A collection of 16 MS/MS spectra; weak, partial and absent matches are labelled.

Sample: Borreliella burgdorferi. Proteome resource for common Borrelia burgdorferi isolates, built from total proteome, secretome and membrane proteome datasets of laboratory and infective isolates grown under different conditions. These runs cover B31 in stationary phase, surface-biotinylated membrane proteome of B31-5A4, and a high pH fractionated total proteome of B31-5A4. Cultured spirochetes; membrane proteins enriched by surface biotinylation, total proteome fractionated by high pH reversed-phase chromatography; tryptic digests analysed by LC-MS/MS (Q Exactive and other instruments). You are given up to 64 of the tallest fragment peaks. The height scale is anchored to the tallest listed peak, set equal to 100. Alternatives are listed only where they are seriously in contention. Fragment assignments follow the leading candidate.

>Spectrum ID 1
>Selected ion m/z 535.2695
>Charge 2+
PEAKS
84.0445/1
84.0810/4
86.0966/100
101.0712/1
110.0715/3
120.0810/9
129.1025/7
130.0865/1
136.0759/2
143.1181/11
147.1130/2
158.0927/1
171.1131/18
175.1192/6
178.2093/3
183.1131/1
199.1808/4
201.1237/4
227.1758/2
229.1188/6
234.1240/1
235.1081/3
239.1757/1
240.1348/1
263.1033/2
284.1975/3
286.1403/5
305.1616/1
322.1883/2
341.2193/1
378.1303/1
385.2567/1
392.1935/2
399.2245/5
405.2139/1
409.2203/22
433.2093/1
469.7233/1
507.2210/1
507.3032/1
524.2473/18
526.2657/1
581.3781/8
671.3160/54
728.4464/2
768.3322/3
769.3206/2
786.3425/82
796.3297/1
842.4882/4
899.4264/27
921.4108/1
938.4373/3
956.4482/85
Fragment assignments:
147.1130  y1 +K
786.3425  y6
899.4264  y7 +L
956.4482  y8 +G
171.1131  b2 +IG
284.1975  b3 +L
129.1025  y1-H2O
130.0865  y1-NH3
768.3322  y6-H2O
769.3206  y6-NH3
938.4373  y8-H2O
469.7233  y8-H2O++
143.1181  a2
526.2657  precursor-H2O++
84.0445  immonium E-H2O
84.0810  immonium K-NH3
86.0966  immonium L/I
Sequences that fit:
* IGLS[Phospho]EMVLK | 95%
Mods: phosphorylation on S4 | Theoretical neutral mass: 1068.5290 Da | Explained intensity: 66% | Stretches of unproven order: S4-L8

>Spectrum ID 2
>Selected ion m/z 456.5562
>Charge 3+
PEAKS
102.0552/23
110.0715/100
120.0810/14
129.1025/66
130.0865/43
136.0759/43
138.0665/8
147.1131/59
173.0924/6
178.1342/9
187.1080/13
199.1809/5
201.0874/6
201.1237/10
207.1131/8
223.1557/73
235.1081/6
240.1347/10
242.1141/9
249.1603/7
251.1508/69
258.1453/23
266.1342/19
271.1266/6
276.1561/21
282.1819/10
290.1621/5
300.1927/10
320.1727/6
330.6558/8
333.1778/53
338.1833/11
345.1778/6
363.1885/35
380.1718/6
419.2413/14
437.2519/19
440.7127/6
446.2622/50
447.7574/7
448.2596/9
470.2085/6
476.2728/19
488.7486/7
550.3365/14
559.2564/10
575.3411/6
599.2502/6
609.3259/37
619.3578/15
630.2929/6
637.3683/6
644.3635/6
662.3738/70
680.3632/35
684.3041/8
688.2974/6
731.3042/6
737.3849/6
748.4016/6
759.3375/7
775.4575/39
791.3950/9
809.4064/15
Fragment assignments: -
Sequences that fit: unassigned

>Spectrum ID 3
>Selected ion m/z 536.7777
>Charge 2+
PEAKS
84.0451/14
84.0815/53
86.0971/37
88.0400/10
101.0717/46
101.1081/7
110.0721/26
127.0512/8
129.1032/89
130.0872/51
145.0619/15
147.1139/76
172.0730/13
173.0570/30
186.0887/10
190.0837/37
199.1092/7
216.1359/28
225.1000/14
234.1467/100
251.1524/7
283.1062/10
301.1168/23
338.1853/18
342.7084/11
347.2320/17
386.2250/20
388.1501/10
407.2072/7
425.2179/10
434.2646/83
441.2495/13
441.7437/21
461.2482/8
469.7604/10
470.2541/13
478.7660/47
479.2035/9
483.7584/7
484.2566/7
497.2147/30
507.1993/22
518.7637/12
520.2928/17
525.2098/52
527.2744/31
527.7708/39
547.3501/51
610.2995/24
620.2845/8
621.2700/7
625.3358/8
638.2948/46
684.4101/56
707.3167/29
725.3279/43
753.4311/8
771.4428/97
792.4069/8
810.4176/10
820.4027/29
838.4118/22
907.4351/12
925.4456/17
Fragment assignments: -
Sequences that fit: no confident match

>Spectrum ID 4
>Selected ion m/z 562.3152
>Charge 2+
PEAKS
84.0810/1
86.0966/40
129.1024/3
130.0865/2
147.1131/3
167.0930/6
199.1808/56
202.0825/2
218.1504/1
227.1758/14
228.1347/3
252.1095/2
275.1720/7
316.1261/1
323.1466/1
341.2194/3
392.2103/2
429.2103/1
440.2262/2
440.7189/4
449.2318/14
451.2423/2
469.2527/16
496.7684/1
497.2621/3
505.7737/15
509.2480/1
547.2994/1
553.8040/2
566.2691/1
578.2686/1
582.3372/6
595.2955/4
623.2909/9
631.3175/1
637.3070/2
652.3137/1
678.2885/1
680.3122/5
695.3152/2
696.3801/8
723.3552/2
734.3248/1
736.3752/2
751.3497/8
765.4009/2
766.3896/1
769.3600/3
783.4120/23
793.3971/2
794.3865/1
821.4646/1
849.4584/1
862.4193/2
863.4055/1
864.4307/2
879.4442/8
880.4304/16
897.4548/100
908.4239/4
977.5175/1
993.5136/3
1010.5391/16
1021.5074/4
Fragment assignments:
147.1131  y1 +K
783.4120  y6
392.2103  y6++
897.4548  y7 +N
449.2318  y7++
1010.5391  y8 +L
505.7737  y8++
227.1758  b2 +IL
341.2194  b3 +N
751.3497  b6 +KDS[Phospho]
864.4307  b7 +L
977.5175  b8 +L
129.1024  y1-H2O
130.0865  y1-NH3
637.3070  y5-H2O
765.4009  y6-H2O
766.3896  y6-NH3
879.4442  y7-H2O
880.4304  y7-NH3
440.2262  y7-H2O++
440.7189  y7-NH3++
993.5136  y8-NH3
496.7684  y8-H2O++
497.2621  y8-NH3++
734.3248  b6-NH3
199.1808  a2
723.3552  a6
553.8040  precursor-NH3++
228.1347  LN internal
84.0810  immonium K-NH3
86.0966  immonium L/I
Sequences that fit:
* ILNKDS[Phospho]LLK | 98%
Mods: phosphorylation on S6 | Theoretical neutral mass: 1122.6050 Da | Explained intensity: 77% | Stretches of unproven order: K4-S6

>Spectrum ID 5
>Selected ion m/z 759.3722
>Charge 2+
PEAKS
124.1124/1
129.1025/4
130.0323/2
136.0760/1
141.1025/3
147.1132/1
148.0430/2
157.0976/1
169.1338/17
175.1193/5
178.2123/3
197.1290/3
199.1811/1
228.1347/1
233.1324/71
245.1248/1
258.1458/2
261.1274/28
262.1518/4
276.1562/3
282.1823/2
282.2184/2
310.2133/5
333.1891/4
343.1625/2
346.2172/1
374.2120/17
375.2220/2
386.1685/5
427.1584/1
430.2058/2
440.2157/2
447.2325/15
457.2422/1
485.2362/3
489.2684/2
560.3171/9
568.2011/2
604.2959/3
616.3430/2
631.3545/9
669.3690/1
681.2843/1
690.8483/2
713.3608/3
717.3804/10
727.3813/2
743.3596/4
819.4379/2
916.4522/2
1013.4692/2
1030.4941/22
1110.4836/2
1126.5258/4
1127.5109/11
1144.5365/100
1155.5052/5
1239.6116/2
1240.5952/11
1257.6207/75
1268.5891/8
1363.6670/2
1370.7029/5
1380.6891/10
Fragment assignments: -
Sequences that fit: none found

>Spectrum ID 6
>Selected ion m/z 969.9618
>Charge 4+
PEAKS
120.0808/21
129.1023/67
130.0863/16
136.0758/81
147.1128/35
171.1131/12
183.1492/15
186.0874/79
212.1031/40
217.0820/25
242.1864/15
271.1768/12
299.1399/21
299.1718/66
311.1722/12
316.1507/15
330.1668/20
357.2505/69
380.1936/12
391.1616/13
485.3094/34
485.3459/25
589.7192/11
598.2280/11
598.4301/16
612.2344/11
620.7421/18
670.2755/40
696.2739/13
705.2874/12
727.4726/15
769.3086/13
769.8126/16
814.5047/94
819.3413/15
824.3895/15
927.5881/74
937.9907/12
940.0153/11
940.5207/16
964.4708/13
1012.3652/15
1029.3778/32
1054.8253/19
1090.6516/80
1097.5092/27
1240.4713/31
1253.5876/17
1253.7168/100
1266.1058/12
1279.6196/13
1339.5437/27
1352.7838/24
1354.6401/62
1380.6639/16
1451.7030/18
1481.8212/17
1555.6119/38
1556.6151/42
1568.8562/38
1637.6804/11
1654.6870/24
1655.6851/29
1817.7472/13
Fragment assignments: -
Sequences that fit: no confident match

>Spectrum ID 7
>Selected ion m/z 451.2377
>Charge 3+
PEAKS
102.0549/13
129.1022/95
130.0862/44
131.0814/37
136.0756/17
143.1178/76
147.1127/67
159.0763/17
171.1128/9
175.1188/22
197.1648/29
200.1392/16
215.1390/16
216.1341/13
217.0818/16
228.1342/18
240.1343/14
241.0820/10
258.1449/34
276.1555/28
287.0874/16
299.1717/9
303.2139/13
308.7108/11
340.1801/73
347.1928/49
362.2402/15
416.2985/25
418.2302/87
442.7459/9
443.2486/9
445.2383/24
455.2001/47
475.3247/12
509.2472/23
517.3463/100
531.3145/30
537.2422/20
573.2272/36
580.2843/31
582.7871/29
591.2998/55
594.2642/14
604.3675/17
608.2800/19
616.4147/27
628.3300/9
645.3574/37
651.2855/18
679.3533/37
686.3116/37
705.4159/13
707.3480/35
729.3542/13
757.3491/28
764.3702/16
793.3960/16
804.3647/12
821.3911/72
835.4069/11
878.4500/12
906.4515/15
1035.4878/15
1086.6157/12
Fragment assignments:
147.1127  y1 +K
276.1555  y2 +E
645.3574  y5 +QLQ
228.1342  b2 +QV
594.2642  b5 +KS[Phospho]A
707.3480  b6 +L
835.4069  b7 +Q
129.1022  y1-H2O
130.0862  y1-NH3
258.1449  y2-H2O
628.3300  y5-NH3
200.1392  a2
679.3533  a6
445.2383  precursor-H2O+++
102.0549  immonium E
Sequences that fit:
* QVKS[Phospho]ALQLQEK | 99%
Mods: phosphorylation on S4 | Theoretical neutral mass: 1350.6908 Da | Explained intensity: 27% | Stretches of unproven order: Q1-V2, K3-A5, L8-Q9

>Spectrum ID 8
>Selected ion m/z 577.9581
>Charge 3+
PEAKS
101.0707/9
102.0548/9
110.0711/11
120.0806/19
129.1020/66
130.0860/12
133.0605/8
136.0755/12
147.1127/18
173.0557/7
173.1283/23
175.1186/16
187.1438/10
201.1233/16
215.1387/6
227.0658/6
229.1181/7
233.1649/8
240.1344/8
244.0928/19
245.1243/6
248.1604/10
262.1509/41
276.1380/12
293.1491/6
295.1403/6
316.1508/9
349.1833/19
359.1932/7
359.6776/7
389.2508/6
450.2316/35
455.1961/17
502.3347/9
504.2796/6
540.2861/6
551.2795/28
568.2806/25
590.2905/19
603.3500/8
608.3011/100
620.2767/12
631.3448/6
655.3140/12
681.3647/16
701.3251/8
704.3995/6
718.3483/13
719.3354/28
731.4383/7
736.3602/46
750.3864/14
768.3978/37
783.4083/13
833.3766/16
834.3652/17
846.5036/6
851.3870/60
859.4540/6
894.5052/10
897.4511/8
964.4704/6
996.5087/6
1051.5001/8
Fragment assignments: -
Sequences that fit: none found

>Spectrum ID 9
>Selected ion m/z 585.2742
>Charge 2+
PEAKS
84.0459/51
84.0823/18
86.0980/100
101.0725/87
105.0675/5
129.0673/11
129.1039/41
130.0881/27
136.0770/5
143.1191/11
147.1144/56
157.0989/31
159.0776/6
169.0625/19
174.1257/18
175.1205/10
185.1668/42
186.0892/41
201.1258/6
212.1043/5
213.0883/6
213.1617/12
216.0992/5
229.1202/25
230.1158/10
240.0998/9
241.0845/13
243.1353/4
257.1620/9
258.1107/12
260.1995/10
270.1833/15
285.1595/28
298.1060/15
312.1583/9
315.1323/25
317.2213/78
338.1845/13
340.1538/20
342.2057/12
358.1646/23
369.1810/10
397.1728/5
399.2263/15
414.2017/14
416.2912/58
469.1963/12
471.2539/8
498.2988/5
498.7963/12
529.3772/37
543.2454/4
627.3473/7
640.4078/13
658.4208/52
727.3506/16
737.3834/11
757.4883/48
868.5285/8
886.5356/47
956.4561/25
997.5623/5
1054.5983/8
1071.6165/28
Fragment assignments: -
Sequences that fit: unassigned

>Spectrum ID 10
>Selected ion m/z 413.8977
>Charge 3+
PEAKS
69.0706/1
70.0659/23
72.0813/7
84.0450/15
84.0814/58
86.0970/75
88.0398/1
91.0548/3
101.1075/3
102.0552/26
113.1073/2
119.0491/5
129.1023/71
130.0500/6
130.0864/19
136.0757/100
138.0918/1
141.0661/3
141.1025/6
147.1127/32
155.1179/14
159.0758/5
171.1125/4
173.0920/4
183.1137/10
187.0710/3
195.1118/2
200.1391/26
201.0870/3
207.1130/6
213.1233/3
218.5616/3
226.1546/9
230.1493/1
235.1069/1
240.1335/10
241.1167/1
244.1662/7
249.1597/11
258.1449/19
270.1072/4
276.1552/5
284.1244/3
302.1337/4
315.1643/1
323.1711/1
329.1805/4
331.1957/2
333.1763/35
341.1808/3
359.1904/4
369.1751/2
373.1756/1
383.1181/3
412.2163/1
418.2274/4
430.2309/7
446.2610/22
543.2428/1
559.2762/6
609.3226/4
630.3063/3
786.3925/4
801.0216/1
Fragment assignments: -
Sequences that fit: unassigned

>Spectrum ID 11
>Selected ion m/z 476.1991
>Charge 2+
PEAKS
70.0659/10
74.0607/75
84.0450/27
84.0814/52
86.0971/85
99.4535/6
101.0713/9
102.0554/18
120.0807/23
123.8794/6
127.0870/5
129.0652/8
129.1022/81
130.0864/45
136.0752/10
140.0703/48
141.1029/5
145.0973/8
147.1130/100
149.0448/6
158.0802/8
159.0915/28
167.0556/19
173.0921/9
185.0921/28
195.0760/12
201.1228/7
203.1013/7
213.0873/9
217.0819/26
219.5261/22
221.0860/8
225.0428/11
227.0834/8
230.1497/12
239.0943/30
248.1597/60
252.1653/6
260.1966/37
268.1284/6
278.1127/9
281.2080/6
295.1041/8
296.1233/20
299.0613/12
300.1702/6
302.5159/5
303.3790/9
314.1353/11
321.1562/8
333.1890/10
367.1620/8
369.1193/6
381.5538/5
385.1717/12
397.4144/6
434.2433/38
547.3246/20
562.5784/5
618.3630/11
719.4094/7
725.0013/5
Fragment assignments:
147.1130  y1 +K
260.1966  y2 +L
295.1041  b2 +T[Phospho]I
129.1022  y1-H2O
130.0864  y1-NH3
84.0450  immonium E-H2O
84.0814  immonium K-NH3
86.0971  immonium L/I
102.0554  immonium E
Sequences that fit:
* T[Phospho]IT[Phospho]SELK | 65%
* TIT[Phospho]S[Phospho]ELK | 15%
* T[Phospho]ITS[Phospho]ELK | 15%
Localization is not certain.

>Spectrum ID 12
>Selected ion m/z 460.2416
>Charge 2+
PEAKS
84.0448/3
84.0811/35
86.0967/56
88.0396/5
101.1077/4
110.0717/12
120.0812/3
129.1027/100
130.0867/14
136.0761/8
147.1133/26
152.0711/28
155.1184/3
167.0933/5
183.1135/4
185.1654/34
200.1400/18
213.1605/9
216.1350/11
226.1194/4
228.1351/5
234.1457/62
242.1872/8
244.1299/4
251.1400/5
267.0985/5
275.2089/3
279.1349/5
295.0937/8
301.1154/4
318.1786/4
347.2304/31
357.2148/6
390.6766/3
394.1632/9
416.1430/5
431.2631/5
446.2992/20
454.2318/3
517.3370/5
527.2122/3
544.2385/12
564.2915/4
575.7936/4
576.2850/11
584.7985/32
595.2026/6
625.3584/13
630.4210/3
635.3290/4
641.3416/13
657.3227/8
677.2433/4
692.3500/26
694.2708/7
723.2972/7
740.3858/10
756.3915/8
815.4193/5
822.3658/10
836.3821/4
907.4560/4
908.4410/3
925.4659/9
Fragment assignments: -
Sequences that fit: unassigned

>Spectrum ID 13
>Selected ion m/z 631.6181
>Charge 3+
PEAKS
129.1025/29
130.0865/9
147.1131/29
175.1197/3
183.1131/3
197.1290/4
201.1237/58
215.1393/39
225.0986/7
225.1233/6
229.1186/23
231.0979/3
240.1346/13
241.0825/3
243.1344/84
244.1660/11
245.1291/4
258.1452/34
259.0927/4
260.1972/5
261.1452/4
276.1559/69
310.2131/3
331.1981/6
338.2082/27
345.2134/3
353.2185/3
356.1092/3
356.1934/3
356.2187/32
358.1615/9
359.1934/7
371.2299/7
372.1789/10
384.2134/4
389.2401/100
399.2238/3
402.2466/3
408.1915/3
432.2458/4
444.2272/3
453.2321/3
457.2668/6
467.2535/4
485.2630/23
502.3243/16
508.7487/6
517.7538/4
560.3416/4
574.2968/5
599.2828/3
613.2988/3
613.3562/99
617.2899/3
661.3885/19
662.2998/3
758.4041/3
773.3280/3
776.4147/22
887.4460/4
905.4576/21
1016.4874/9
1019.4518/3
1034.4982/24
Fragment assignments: -
Sequences that fit: not identified

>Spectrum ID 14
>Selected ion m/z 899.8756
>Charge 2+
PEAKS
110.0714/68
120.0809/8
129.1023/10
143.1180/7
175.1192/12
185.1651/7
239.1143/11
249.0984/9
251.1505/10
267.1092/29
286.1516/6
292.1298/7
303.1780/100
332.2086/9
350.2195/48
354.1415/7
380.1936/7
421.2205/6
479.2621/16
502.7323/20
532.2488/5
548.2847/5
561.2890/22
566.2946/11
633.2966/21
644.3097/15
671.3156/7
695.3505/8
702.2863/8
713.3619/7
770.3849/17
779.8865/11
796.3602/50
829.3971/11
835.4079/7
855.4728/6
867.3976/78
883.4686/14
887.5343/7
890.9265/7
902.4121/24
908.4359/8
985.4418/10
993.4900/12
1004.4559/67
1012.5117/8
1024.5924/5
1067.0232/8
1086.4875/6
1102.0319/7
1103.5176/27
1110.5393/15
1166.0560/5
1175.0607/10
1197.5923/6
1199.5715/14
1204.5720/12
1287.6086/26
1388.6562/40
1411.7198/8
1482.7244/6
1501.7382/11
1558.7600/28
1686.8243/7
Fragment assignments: -
Sequences that fit: unassigned

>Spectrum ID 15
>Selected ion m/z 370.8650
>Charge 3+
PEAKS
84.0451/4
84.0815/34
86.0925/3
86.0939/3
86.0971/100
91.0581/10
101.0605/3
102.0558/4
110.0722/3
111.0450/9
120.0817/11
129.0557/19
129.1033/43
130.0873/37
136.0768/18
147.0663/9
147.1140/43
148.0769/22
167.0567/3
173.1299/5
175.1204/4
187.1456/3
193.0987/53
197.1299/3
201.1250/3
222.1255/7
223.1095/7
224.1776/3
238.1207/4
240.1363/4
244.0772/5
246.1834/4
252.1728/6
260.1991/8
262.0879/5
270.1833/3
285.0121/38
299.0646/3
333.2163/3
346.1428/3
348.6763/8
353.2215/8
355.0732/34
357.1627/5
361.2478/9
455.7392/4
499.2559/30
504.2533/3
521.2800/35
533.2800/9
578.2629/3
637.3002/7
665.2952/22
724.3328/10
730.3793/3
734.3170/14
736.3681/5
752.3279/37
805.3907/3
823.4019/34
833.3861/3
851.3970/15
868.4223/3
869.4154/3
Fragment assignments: -
Sequences that fit: unidentified

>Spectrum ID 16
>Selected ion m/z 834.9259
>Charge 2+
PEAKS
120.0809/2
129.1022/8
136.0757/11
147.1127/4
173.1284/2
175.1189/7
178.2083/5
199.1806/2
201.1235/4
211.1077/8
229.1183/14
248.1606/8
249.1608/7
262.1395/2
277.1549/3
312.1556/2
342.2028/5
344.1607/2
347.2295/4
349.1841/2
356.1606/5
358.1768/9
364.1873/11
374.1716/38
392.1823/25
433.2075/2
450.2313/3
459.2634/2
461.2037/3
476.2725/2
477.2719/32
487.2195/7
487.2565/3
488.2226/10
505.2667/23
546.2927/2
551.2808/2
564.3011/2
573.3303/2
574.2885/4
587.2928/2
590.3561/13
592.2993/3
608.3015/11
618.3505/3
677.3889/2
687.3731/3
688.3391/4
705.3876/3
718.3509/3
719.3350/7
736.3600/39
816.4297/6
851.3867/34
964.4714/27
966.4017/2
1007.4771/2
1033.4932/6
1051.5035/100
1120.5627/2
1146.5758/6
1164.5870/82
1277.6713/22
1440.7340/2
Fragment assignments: -
Sequences that fit: unknown